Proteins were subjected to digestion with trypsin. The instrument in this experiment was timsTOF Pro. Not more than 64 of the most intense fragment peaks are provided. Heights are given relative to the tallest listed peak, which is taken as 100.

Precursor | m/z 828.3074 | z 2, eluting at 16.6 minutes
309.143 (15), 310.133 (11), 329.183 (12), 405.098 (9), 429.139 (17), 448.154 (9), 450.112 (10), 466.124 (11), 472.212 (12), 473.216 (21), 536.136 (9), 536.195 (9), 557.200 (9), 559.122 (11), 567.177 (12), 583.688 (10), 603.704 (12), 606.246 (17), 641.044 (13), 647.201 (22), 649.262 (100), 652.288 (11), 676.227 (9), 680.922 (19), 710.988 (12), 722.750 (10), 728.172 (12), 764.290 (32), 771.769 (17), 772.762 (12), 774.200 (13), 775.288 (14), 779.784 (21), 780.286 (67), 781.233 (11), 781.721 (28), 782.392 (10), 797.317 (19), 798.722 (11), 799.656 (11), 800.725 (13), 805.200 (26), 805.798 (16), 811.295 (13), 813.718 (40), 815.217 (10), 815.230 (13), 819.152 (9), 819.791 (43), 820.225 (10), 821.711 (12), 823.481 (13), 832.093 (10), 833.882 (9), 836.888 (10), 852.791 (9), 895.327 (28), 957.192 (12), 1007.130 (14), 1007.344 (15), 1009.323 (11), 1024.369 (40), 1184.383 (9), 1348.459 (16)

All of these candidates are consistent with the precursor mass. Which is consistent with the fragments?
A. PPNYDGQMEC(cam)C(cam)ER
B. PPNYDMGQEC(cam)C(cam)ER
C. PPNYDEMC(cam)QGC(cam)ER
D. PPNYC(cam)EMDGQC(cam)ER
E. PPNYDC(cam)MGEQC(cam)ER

D = PPNYC(cam)EMDGQC(cam)ER. Matches (b and y ions) = 2 for A, 2 for B, 4 for C, 7 for D and 2 for E.

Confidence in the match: 99%
Fragment annotation: 472.212 b4, 567.177 int(NYC(cam)E), 649.262 y5, 764.290 y6, 779.784 y12^2, 819.791 precursor-NH3^2, 895.327 y7, 1007.344 b8, 1024.369 y8